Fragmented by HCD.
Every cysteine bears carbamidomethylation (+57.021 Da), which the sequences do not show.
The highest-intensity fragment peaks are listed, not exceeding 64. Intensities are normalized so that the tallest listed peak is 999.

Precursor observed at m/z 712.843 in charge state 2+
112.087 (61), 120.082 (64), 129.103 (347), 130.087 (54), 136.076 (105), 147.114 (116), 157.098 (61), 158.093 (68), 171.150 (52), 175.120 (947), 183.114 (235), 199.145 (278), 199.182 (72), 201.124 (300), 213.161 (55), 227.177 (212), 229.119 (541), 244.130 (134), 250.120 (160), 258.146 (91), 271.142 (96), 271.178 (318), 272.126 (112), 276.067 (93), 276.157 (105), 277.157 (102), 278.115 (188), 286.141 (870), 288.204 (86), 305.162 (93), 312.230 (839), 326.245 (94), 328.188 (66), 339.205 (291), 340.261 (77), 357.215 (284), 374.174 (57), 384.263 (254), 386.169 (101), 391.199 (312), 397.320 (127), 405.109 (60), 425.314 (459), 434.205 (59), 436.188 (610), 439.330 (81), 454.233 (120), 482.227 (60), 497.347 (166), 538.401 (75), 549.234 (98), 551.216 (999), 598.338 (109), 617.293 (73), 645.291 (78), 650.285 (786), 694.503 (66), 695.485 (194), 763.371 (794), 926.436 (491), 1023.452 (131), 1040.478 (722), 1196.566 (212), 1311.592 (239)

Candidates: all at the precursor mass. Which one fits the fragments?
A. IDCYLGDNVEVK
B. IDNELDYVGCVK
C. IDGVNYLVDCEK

C, peptide IDGVNYLVDCEK. Count the b and y ions that match: 4 for A, 4 for B and 12 for C.

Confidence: confident
Fragment assignments:
y1-H2O+ 129.10
y1-NH3+ 130.09
imm Y 136.08
y1+ 147.11
int GV 157.10
a2+ 201.12
int LV 213.16
b2+ 229.12
int NY-CO 250.12
a3+ 258.15
int GVN 271.14
int DGV 272.13
int DC 276.07
y2+ 276.16
int YL 277.16
int NY 278.12
b3+ 286.14
int LVD 328.19
int DGVN 386.17
int NYL 391.20
int DCE 405.11
int GVNY 434.21
y3+ 436.19
b5-NH3+ 482.23
y4+ 551.22
b6-NH3+ 645.29
y5+ 650.29
y6+ 763.37
y7+ 926.44
y8-NH3+ 1023.45
y8+ 1040.48
y10+ 1196.57
y11+ 1311.59